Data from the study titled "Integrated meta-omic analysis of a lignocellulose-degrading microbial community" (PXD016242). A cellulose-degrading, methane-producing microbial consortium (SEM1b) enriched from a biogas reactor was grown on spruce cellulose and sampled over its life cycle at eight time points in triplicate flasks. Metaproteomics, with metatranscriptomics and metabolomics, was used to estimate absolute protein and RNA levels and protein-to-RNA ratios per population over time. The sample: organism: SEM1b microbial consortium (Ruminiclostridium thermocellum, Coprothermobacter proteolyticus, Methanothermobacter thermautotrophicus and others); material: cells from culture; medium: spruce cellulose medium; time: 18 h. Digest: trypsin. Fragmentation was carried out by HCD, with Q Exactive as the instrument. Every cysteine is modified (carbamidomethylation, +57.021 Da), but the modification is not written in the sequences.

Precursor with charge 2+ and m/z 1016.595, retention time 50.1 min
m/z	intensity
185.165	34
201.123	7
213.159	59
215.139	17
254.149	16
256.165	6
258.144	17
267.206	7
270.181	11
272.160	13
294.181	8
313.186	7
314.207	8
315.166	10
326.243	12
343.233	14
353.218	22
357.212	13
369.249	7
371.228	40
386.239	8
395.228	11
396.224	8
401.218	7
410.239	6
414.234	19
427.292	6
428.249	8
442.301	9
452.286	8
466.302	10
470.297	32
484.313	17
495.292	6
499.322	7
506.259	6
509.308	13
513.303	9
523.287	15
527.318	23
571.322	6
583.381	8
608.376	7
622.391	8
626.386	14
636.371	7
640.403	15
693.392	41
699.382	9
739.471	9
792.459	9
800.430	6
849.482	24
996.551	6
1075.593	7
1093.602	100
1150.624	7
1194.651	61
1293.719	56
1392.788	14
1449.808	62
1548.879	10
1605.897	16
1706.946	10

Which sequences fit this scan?
IVITGVGVVTPFGVGLQTFK 0.99

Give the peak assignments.
185.165: a2
201.123: internal VT
213.159: b2
215.139: internal IT
254.149: internal ITG-H2O
256.165: internal VGV
258.144: internal TGV
270.181: internal VGL
272.160: internal ITG
294.181: y2
313.186: internal GVGV
314.207: internal VIT
315.166: internal TGVG
326.243: b3
357.212: internal GVVT
371.228: internal VITG
395.228: y3
401.218: internal PFGV
427.292: b4
466.302: b5-H2O
484.313: b5
506.259: y4-NH3
523.287: y4
571.322: internal PFGVGL
583.381: b6
622.391: b7-H2O
636.371: y5
640.403: b7
693.392: y6
739.471: b8
792.459: y7
849.482: y8
996.551: y9
1075.593: y10-H2O
1093.602: y10
1194.651: y11
1293.719: y12
1392.788: y13
1449.808: y14
1548.879: y15
1605.897: y16
1706.946: y17

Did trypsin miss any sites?
Missed sites: 0.